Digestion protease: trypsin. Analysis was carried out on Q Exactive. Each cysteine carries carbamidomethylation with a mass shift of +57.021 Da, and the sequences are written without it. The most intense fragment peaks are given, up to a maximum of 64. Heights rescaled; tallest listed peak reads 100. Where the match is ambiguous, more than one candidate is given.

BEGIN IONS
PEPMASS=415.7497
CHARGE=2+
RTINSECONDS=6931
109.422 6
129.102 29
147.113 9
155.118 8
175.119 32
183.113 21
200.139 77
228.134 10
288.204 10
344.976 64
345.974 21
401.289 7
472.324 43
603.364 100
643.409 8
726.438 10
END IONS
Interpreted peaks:
175.119 → y1 +R
288.204 → y2 +L
401.289 → y3 +L
472.324 → y4 +A
603.364 → y5 +M
228.134 → b2 +NL
200.139 → a2
Sequences that fit:
#1 NLMALLR: almost certain, 99%
Calculated mass: 829.4844 Da
Precursor mass error: +0.5 ppm
Matched intensity: 61%
Bonds covered: 5 of 6
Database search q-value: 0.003
Precursor neutral mass: 829.485 Da